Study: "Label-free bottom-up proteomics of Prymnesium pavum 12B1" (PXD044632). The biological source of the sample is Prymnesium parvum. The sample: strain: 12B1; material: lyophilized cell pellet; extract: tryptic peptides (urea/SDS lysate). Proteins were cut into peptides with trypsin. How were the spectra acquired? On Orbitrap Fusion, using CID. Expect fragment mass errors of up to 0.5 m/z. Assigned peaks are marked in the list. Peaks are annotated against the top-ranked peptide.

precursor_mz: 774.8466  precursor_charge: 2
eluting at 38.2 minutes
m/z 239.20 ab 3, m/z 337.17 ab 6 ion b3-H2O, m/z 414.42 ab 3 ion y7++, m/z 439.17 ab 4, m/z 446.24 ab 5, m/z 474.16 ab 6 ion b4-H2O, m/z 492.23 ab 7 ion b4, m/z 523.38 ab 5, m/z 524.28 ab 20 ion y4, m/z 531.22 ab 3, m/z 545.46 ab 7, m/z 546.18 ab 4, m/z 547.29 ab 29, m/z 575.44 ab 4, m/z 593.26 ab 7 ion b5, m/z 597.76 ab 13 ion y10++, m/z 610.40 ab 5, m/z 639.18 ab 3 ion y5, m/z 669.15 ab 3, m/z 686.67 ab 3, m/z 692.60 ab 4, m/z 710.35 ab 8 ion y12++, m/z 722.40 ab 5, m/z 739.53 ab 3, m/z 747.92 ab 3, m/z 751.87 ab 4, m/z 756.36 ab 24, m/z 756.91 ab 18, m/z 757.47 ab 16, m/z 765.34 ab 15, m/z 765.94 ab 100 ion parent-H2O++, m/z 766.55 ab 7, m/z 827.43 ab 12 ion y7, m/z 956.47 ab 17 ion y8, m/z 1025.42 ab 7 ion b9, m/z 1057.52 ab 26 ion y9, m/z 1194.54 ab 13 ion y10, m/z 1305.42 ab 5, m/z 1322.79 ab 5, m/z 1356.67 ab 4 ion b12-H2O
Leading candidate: [+27.9949]-TPQHTESTDYVSR (85%)
Chemical formula: C64H97N19O26
Calculated mass: 1547.6852 Da
Intensity explained: 58%
Bonds covered: 7 of 12
From protein: Uncharacterized protein (AB1Y20_020110, A0AB34JU89)
Location: 73-85
Neutral mass: 1547.679 Da
Order not fixed by the main ion series: P2-Q3, S7-T8, Y10-R13